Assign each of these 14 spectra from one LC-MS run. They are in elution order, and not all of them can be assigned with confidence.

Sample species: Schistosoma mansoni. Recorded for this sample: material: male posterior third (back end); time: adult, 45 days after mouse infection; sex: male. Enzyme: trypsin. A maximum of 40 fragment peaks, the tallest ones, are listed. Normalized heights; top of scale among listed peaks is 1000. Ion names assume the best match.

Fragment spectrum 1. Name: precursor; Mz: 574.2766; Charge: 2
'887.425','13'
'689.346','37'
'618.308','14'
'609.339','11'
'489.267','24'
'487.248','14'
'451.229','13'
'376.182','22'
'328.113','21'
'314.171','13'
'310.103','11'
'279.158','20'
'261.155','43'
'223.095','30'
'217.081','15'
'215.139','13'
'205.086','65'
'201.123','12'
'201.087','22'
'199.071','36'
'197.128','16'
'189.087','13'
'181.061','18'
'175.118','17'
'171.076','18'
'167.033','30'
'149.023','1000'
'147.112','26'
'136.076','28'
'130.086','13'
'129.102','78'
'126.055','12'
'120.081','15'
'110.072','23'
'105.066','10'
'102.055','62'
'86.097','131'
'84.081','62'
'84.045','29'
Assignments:
m/z 147.112: y(1)
m/z 261.155: y(2)
m/z 376.182: y(3)
m/z 489.267: y(4)
m/z 618.308: y(5)
m/z 689.346: y(6)
m/z 217.081: b(2)
m/z 129.102: y(1)-H2O
m/z 130.086: y(1)-NH3
m/z 199.071: b(2)-H2O
m/z 328.113: b(3)-H2O
m/z 102.055: a(1)
m/z 189.087: a(2)
m/z 314.171: int. EIA
m/z 84.045: Imm-E-H2O
m/z 84.081: Imm-K-NH3
m/z 86.097: Imm-L/I
First choice: ESEIAELN(+0.98)NK [95%]
Modified residues: deamidation on N8

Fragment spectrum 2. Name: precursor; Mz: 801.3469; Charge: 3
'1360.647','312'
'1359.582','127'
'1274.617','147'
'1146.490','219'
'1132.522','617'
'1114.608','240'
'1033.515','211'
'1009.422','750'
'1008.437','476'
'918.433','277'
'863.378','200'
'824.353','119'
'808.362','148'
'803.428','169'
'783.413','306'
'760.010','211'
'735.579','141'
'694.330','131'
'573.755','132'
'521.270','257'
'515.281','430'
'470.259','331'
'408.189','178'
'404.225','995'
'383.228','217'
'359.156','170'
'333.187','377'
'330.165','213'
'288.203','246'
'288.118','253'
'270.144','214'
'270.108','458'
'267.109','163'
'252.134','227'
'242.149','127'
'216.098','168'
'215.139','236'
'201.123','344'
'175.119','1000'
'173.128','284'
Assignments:
m/z 175.119: y(1)
m/z 333.187: y(3)
m/z 404.225: y(4)
m/z 1009.422: y(9)
m/z 1146.490: y(10)
m/z 1359.582: y(12)
m/z 1008.437: y(18)++
m/z 288.118: b(3)
m/z 270.108: b(3)-H2O
First choice: ASEVAHEATM(+15.99)VNHGQ(+0.98)C(+57.02)C(+57.02)VAGTR [60%]

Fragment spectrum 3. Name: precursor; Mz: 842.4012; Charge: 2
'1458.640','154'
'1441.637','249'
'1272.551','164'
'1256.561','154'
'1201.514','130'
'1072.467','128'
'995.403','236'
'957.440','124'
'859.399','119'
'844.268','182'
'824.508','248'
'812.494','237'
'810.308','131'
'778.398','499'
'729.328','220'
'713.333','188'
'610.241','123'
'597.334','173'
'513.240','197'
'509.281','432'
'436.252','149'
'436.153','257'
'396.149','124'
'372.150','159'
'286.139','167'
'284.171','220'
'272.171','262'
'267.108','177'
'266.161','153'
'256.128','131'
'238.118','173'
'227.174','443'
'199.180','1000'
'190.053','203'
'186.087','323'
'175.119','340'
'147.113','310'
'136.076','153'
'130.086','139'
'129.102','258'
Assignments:
m/z 147.113: y(1)
m/z 284.171: y(2)
m/z 729.328: y(5)
m/z 957.440: y(7)
m/z 1072.467: y(8)
m/z 1201.514: y(9)
m/z 1272.551: y(10)
m/z 227.174: b(2)
m/z 129.102: y(1)-H2O
m/z 130.086: y(1)-NH3
m/z 266.161: y(2)-H2O
m/z 199.180: a(2)
m/z 136.076: Imm-Y
First choice: LIGQAEDVEH(+15.99)EYHK [55%]

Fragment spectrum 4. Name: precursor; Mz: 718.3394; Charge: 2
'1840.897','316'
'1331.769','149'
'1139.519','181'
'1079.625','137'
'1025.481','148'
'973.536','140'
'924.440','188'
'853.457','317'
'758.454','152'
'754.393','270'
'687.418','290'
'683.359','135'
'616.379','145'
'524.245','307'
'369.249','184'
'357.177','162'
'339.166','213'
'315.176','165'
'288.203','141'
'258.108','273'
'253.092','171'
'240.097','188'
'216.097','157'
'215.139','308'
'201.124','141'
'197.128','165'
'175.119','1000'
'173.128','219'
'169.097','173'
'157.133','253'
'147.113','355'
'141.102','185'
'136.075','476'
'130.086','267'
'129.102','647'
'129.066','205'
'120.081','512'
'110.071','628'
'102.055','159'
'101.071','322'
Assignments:
m/z 175.119: y(1)
m/z 524.245: y(4)
m/z 924.440: y(8)
m/z 1025.481: y(9)
m/z 169.097: b(2)
m/z 141.102: a(2)
m/z 101.071: Imm-Q
m/z 120.081: Imm-F
First choice: PAQNTATLDSFDR [99%]
Modified residues: none | Taxon: Schistosoma mansoni

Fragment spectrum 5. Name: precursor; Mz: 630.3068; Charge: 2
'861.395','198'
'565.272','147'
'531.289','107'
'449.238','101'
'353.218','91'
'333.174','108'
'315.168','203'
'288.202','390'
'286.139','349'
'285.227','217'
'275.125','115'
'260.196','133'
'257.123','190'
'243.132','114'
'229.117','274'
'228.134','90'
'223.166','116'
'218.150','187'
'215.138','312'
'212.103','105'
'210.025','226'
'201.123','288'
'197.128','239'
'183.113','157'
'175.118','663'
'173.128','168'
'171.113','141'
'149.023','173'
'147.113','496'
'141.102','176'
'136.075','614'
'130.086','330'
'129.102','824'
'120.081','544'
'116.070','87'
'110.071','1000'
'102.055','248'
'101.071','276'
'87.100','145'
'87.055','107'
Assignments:
m/z 147.113: y(1)
m/z 218.150: y(2)
m/z 333.174: y(3)
m/z 861.395: y(8)
m/z 229.117: b(2)
m/z 286.139: b(3)
m/z 129.102: y(1)-H2O
m/z 130.086: y(1)-NH3
m/z 315.168: y(3)-H2O
m/z 201.123: a(2)
m/z 228.134: int. GLG
m/z 87.055: Imm-N
m/z 102.055: Imm-E
First choice: LDGLGENDLN(+0.98)AK [70%]; else LDGLGEN(+0.98)DLNAK [10%]
These differ only in where the modification sits.

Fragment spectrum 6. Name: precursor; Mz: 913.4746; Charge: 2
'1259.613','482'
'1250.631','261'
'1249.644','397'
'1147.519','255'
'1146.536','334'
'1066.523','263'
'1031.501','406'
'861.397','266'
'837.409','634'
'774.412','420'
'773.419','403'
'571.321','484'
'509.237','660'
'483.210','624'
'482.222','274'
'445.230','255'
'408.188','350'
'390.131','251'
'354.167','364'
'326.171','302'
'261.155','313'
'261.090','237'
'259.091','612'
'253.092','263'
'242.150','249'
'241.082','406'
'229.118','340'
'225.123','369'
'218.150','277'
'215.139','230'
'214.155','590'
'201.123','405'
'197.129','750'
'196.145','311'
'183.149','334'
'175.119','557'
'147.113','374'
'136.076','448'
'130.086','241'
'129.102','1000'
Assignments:
m/z 147.113: y(1)
m/z 218.150: y(2)
m/z 861.397: y(8)
m/z 1031.501: y(10)
m/z 1146.536: y(11)
m/z 1259.613: y(12)
m/z 229.118: b(2)
m/z 326.171: b(3)
m/z 129.102: y(1)-H2O
m/z 130.086: y(1)-NH3
m/z 1249.644: b(12)-NH3
m/z 201.123: a(2)
First choice: VEPLKLDGLGEN(+0.98)DLNAK [50%]; else VEPLKLDGLGENDLN(+0.98)AK [40%]
These differ only in where the modification sits.

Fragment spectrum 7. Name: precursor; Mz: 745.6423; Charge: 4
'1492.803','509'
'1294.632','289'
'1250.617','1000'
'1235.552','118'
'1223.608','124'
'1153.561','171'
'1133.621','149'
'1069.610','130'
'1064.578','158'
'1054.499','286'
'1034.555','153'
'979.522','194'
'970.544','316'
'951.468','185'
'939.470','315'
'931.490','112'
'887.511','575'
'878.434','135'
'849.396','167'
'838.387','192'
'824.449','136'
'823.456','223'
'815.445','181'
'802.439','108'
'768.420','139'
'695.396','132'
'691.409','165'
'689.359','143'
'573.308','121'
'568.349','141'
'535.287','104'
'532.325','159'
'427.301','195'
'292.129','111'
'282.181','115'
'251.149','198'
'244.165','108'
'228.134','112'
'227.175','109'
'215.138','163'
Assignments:
m/z 535.287: y(5)
m/z 887.511: y(8)
m/z 1034.555: y(9)
m/z 1133.621: y(10)
m/z 251.149: b(2)
m/z 532.325: b(5)
m/z 695.396: b(6)
m/z 823.456: b(7)
m/z 1064.578: b(9)
m/z 970.544: y(9)-CH4SO
m/z 1250.617: y(22)-H2O++
m/z 282.181: int. PLA
m/z 292.129: int. GFS
m/z 573.308: int. PLAYQ
First choice: IHPLAYQLQYQAAANYVM(+15.99)PVRPGFSK picked at isotope +1 [85%]
Modified residues: oxidation on M18 | Taxon: Schistosoma mansoni

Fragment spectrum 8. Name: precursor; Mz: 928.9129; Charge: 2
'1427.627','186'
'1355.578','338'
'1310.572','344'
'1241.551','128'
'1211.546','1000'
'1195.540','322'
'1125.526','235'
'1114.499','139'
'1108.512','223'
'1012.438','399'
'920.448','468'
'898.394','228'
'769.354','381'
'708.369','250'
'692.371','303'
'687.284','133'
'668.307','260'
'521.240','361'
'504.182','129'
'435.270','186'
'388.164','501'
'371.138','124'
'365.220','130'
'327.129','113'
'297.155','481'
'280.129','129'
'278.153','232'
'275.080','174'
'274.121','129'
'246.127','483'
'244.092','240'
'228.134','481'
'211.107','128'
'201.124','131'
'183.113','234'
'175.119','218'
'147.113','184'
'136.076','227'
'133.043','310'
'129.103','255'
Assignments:
m/z 147.113: y(1)
m/z 278.153: y(2)
m/z 521.240: y(4)
m/z 668.307: y(5)
m/z 769.354: y(6)
m/z 898.394: y(7)
m/z 1012.438: y(8)
m/z 1125.526: y(9)
m/z 1355.578: y(11)
m/z 228.134: b(2)
m/z 388.164: b(3)
m/z 129.103: y(1)-H2O
m/z 211.107: b(2)-NH3
m/z 371.138: b(3)-NH3
m/z 133.043: Imm-C(cam)
First choice: LNC(+57.02)IDDINETFNEMK picked at isotope +1 [99%]
Modified residues: carbamidomethylation on C3

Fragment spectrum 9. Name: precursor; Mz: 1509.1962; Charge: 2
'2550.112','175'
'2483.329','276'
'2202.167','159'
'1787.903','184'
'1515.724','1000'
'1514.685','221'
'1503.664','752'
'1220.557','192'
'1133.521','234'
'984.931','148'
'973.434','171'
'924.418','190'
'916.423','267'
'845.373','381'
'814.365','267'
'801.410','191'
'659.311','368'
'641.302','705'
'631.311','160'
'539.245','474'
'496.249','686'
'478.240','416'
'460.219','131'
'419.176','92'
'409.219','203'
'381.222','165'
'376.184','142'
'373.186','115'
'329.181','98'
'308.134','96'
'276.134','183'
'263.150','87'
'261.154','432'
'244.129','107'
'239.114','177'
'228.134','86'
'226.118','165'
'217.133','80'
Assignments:
m/z 261.154: y(2)
m/z 376.184: y(3)
m/z 539.245: y(4)
m/z 814.365: y(6)
m/z 409.219: b(4)
m/z 496.249: b(5)
m/z 659.311: b(6)
m/z 916.423: b(8)
m/z 1503.664: b(13)
m/z 244.129: y(2)-NH3
m/z 924.418: y(7)-H2O
m/z 478.240: b(5)-H2O
m/z 641.302: b(6)-H2O
m/z 973.434: b(17)-NH3++
m/z 381.222: a(4)
m/z 239.114: int. TH
m/z 276.134: int. FQ
m/z 329.181: int. QSI
m/z 373.186: int. PFQ
m/z 460.219: int. PFQS
First choice: AVTHSYWASFSHEPFQSIQFQYDNK [90%]
Modified residues: none | Taxon: Schistosoma mansoni

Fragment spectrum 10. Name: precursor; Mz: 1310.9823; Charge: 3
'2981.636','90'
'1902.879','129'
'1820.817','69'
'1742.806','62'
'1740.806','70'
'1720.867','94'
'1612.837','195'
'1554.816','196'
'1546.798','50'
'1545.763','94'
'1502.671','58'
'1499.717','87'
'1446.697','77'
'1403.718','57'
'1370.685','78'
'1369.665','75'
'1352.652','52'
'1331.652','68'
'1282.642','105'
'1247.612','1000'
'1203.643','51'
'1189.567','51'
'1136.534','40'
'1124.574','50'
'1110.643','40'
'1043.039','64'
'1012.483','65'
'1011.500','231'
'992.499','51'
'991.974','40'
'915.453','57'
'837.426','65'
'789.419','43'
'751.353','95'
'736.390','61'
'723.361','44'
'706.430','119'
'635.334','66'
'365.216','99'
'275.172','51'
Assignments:
m/z 275.172: y(2)
m/z 635.334: y(6)
m/z 736.390: y(7)
m/z 837.426: y(8)
m/z 1011.500: y(10)
m/z 1124.574: y(11)
m/z 1282.642: y(13)
m/z 1369.665: y(14)
m/z 1740.806: y(17)
m/z 1331.652: b(11)
m/z 1446.697: b(12)
m/z 1545.763: b(13)
m/z 1352.652: y(14)-NH3
m/z 1012.483: y(20)-H2O++
m/z 1499.717: y(30)-H2O++
First choice: YYPHLLQSSIQ(+0.98)DVSGVTTSIQDQSGTLSSTTSSSVQK [55%]; else YYPHLLQSSIQDVSGVTTSIQDQSGTLSSTTSSSVQK picked at isotope +1 [20%]; else YYPHLLQ(+0.98)SSIQDVSGVTTSIQDQSGTLSSTTSSSVQK [10%]
The extra dalton could be deamidation or an isotope peak.
Taxon: Schistosoma mansoni

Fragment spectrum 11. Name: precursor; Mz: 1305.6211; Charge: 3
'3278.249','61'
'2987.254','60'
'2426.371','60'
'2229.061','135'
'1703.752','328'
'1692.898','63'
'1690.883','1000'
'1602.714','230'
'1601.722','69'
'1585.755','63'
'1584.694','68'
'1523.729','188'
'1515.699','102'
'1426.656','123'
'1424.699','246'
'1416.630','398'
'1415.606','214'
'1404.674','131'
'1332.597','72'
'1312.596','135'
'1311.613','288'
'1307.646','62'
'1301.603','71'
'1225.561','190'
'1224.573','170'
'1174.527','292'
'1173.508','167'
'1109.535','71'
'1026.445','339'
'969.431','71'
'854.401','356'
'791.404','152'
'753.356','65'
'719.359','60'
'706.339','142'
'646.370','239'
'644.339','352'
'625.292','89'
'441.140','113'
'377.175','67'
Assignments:
m/z 377.175: y(3)
m/z 625.292: y(5)
m/z 753.356: y(6)
m/z 854.401: y(7)
m/z 969.431: y(8)
m/z 1026.445: y(9)
m/z 1173.508: y(10)
m/z 1415.606: y(12)
m/z 1601.722: y(14)
m/z 719.359: b(7)
m/z 1307.646: b(25)++
m/z 1584.694: y(14)-NH3
First choice: IGFTN(+0.98)GKPSQSGEVYLADYAITSVNQFGDTQFTDSR [60%]; else IGFTNGKPSQSGEVYLADYAITSVNQFGDTQFTDSR picked at isotope +1 [5%]
The extra dalton could be deamidation or an isotope peak.

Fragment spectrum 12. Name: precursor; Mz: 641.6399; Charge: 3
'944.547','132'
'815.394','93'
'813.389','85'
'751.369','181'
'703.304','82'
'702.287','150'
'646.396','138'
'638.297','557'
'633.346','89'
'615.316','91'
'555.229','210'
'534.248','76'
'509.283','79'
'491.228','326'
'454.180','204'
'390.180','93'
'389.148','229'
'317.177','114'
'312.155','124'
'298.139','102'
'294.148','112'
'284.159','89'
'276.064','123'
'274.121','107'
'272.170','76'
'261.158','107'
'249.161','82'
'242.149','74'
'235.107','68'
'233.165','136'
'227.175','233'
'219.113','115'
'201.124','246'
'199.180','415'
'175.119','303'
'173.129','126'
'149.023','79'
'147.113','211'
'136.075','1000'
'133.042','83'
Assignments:
m/z 147.113: y(1)
m/z 294.148: y(2)
m/z 454.180: y(3)
m/z 555.229: y(4)
m/z 702.287: y(5)
m/z 227.175: b(2)
m/z 615.316: b(5)
m/z 390.180: y(3)-CH4SO
m/z 491.228: y(4)-CH4SO
m/z 638.297: y(5)-CH4SO
m/z 199.180: a(2)
m/z 389.148: int. IDC(+57.02)
m/z 133.042: Imm-C(cam)
m/z 136.075: Imm-Y
First choice: LLIDC(+57.02)LSEYLFTC(+57.02)M(+15.99)K picked at isotope +1 [99%]
Modified residues: carbamidomethylation on C5, carbamidomethylation on C13 and oxidation on M14

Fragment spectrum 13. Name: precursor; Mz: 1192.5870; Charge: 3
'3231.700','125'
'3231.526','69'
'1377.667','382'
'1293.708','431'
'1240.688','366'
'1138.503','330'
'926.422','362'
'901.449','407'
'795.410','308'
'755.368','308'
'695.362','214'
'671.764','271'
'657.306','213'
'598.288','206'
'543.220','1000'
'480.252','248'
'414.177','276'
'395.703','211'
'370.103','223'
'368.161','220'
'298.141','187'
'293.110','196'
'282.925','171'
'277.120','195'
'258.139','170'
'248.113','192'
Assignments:
m/z 480.252: y(4)
m/z 277.120: b(2)
m/z 414.177: b(3)
m/z 543.220: b(4)
m/z 755.368: b(6)
m/z 926.422: b(8)
m/z 795.410: y(8)-CH4SO
First choice: EFHEIVNGPLSEYLLNSFEIGDIVGNHASM(+15.99)VK picked at isotope +1 [35%]; else EFHEIVNGPLSEYLLN(+0.98)SFEIGDIVGNHASM(+15.99)VK [5%]; else EFHEIVNGPLSEYLLNSFEIGDIVGN(+0.98)HASM(+15.99)VK [5%]; else EFHEIVN(+0.98)GPLSEYLLNSFEIGDIVGNHASM(+15.99)VK [5%]
The extra dalton could be deamidation or an isotope peak.

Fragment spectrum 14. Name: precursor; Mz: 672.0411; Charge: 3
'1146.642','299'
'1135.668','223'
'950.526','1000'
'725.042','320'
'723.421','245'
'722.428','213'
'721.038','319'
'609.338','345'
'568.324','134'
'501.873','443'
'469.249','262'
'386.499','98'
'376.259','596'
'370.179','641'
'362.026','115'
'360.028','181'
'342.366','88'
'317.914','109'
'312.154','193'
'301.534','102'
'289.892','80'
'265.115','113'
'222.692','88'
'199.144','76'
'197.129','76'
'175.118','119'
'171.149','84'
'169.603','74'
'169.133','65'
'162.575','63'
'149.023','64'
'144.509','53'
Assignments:
m/z 175.118: y(1)
m/z 609.338: y(5)
m/z 722.428: y(6)
m/z 950.526: y(8)
m/z 1146.642: y(10)
m/z 370.179: b(3)
m/z 469.249: b(4)
m/z 568.324: b(5)
m/z 169.133: int. PV-CO
m/z 171.149: int. VV-CO
m/z 197.129: int. PV
m/z 199.144: int. VV
m/z 312.154: int. PVD
First choice: C(+39.99)IIVVVSNPVDILTYVAR [40%]